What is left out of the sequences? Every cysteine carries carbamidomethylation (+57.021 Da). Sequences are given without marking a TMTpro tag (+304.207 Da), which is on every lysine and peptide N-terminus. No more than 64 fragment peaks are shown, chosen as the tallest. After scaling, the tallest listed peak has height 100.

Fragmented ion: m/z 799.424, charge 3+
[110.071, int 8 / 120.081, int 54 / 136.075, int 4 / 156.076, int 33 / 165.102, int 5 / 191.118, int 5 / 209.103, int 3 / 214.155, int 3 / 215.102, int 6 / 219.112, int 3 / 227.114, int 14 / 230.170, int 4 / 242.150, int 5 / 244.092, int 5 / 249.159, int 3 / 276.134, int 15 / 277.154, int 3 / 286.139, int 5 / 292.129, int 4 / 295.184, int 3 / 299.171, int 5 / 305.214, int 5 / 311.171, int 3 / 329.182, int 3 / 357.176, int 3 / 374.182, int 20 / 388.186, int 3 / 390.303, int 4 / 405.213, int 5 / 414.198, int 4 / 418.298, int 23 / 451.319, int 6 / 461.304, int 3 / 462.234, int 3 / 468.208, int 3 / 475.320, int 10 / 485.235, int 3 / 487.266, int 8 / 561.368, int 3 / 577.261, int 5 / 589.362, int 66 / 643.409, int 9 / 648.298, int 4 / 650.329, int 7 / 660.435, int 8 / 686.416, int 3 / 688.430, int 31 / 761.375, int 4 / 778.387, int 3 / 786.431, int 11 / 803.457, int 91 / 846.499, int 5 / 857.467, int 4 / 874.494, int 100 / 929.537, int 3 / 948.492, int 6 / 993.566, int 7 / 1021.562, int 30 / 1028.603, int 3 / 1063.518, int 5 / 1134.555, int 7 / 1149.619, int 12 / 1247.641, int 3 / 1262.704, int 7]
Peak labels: imm H (110.071) | imm F (120.081) | imm Y (136.075) | y1 (156.076) | int AF-CO (191.118) | y2-H2O (209.103) | int QL-CO (214.155) | int VD (215.102) | int AF (219.112) | y2 (227.114) | int QL (242.150) | int ADG (244.092) | int YI-CO (249.159) | int FQ (276.134) | int YI (277.154) | int VDA (286.139) | int QY (292.129) | int GLQ (299.171) | cleaved tag (305.214) | int LADG (357.176) | y3 (374.182) | a1 (390.303) | int LQY (405.213) | int DGLQ (414.198) | b1 (418.298) | int GLQY (462.234) | b2 (475.320) | y4 (487.266) | a3 (561.368) | b3 (589.362) | y5 (650.329) | a4 (660.435) | b4 (688.430) | y6 (778.387) | b5-NH3 (786.431) | b5 (803.457) | a6 (846.499) | b6-NH3 (857.467) | b6 (874.494) | y8 (948.492) | a7 (993.566) | b7 (1021.562) | y9 (1063.518) | y10 (1134.555) | b8 (1149.619) | y11 (1247.641) | b9 (1262.704)
Possible sequences:
1. LGNVDAFQLADGLQYIFAH | 0.99
Mods: only the fixed ones; Theoretical neutral mass: 2395.2497 Da; Matched intensity: 91%; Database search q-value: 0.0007; Source protein: Pre-mRNA-processing-splicing factor 8 (Prpf8, Q99PV0); Residues: 566-584; Neutral mass: 2395.250 Da; Peptide ends: one end was not made by the enzyme

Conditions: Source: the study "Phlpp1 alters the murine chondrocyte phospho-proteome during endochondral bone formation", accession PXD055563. Source species: Mus musculus. The sample: material: chondrocytes; extract: total protein (unenriched); fraction: 03. Digestion of the proteins employed trypsin. Run on Orbitrap Fusion Lumos.